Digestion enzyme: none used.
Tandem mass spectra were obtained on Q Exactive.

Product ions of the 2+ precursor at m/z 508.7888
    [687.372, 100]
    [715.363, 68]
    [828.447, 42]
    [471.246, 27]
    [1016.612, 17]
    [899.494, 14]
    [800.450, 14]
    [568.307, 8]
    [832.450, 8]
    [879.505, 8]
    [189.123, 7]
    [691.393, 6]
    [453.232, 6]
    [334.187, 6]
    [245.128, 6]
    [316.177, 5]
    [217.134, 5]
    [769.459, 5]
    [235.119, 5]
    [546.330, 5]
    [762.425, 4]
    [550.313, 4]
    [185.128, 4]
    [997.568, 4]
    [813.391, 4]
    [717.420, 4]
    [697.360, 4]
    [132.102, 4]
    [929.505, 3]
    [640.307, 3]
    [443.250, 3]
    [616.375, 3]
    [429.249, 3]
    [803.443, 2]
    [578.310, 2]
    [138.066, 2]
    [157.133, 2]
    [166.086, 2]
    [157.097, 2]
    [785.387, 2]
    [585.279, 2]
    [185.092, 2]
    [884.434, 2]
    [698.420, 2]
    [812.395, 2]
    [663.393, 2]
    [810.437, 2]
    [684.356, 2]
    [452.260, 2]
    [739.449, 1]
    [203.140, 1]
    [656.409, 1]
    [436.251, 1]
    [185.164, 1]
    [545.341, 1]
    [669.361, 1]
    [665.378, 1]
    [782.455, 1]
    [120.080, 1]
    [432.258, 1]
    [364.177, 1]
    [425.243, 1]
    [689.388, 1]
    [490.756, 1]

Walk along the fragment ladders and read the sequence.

For the precursor at m/z 508.7888 in charge state 2+, the neutral mass is 1015.563 Da.

y series, read from the C-terminus, starting from water plus a proton (19.018):
y2 189.123: +170.105 = maybe A + V, or G + L/I; order not shown
y 546.330: +357.207 = residues left unassigned
y 782.455: +236.125 = maybe H + V; order not shown
y 879.505: +97.050 = P
Step from the last y ion to MH+: 137.07 = H

The b series is read from the N-terminus and starts from a proton (1.007):
b2 235.119: +234.112 = maybe A + Y, or F + S, or H + P; order not shown
b3 334.187: +99.068 = V
b4 471.246: +137.059 = H
b5 568.307: +97.061 = P
b6 715.363: +147.056 = F
b7 828.447: +113.084 = L/I
b8 899.494: +71.047 = A
The whole peptide (MH+ - H2O) lies 99.07 above the last b ion, matching V

Peptide: HPVHPFLAV | calculated mass: 1015.560 Da. Note that the steps do not separate L from I.

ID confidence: firm
Annotated peaks: 120.080 -> imm(F) | 157.133 -> internal LA-CO | 185.128 -> internal LA | 189.123 -> y2 | 217.134 -> internal PF-CO | 235.119 -> b2 | 245.128 -> internal PF | 316.177 -> b3-H2O | 334.187 -> b3 | 429.249 -> internal PFLA | 443.250 -> a4 | 453.232 -> b4-H2O | 471.246 -> b4 | 546.330 -> y5 | 568.307 -> b5 | 578.310 -> internal PVHPF | 687.372 -> a6 | 691.393 -> internal PVHPFL | 697.360 -> b6-H2O | 715.363 -> b6 | 782.455 -> y7 | 810.437 -> b7-H2O | 828.447 -> b7 | 879.505 -> y8 | 899.494 -> b8